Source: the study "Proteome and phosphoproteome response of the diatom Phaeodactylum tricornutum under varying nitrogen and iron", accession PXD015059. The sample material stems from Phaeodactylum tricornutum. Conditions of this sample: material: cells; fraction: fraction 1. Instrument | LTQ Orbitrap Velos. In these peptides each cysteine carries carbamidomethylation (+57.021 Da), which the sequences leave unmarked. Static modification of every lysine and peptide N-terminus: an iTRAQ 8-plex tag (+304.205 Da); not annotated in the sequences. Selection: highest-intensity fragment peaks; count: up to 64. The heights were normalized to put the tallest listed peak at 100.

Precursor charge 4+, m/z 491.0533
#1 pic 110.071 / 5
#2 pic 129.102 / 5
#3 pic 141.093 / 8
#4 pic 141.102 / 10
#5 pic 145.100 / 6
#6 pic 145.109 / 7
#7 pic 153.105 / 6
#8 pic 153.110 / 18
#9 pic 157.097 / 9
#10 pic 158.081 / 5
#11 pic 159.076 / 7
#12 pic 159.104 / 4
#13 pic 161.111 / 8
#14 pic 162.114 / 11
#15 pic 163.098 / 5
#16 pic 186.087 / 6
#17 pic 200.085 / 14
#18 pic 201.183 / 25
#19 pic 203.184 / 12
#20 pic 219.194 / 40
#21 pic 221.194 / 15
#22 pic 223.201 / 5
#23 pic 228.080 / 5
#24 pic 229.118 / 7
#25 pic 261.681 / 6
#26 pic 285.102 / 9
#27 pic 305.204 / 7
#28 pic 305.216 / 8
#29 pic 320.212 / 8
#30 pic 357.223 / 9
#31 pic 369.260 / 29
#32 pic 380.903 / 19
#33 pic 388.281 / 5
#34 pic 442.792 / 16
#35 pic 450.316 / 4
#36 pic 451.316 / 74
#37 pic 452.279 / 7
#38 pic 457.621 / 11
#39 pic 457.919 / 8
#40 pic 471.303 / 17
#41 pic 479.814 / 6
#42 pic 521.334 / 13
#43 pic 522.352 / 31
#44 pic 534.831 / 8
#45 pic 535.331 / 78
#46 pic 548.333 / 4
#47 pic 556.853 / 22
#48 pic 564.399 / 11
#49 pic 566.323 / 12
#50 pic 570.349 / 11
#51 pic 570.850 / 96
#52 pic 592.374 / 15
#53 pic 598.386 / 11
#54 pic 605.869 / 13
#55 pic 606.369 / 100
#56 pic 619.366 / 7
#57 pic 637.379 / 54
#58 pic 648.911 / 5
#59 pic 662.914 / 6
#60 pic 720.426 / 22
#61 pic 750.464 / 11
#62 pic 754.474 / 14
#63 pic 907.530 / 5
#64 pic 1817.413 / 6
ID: KFGQAAIDAK
ID confidence: 99%
Chemical formula: C68[13C]21H149N22[15N]3O23; Calculated monoisotopic mass: 1960.1874 Da; Order not fixed by the main ion series: none
Identified fragments: 451.316 y1, 522.352 y2, 261.681 y2(2+), 637.379 y3, 750.464 y4, 369.260 b1(2+), 442.792 b2(2+), 471.303 b3(2+), 535.331 b4(2+), 570.850 b5(2+), 606.369 b6(2+), 662.914 b7(2+), 720.426 b8(2+), 619.366 y3-18, 186.087 int GQ, 229.118 int ID, 305.216 intact tag